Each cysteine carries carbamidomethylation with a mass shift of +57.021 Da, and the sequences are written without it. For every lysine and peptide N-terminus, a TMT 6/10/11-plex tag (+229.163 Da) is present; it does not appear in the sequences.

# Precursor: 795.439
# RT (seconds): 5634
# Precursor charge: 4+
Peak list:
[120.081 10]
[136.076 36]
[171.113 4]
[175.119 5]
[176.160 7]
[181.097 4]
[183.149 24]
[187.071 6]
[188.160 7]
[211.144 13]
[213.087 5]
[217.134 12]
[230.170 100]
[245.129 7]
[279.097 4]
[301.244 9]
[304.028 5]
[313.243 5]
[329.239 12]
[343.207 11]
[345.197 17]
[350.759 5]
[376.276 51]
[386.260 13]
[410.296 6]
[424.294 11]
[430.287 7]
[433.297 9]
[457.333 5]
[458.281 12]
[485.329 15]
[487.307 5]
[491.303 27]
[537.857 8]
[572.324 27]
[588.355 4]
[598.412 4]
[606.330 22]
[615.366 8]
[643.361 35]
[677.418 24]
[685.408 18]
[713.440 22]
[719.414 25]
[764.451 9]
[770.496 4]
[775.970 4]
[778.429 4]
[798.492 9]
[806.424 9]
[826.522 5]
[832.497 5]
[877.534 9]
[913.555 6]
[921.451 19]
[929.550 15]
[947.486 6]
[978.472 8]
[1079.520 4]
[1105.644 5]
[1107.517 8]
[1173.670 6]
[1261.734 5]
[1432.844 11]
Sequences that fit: {"DINAYN[Deamidated]GETPTEKLPFPIIDDK": "strong"}
Elemental formula: C136[13C]12H231N28[15N]3O45 | Share of listed intensity explained: 68% | Bonds covered: 15 of 21 | From protein: Peroxiredoxin-6 (Prdx6, O08709) | Residues: 85-106 | Order not shown by the fragments: T9-L14, P15-F16
What each peak is: 230.17 is cleaved tag, 376.28 is y1, 136.08 is imm Y, 643.36 is b4, 572.32 is b3, 491.30 is y2, 719.41 is y4, 183.15 is int(LP-CO), 606.33 is y3, 921.45 is b6, 685.41 is int(PTEK), 345.20 is b1, 929.55 is y6, 211.14 is int(LP), 458.28 is b2, 217.13 is int(PF-CO), 120.08 is imm F, 798.49 is int(PTEKL), 806.42 is b5, 615.37 is a4, 978.47 is b7, 1107.52 is b8, 245.13 is int(PF), 430.29 is a2, 1173.67 is y8, 187.07 is int(GE), 487.31 is int(EK), 832.50 is y5, 279.10 is int(YN[Deamidated]), 588.36 is int(TEK), 1079.52 is a8, 778.43 is a5

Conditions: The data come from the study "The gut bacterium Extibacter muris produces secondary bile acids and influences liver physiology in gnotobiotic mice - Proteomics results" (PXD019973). Sample origin: Mus musculus. Liver lysed in urea/CHAPS buffer, desalted, TMT-10-plex labelled; nano-UPLC (C18, 150 min gradient) on Q Exactive HF; search against mouse UniProt in ProteomeDiscoverer 2.2. Sample details: material: liver. Digestion protease: trypsin. The data come from Q Exactive HF.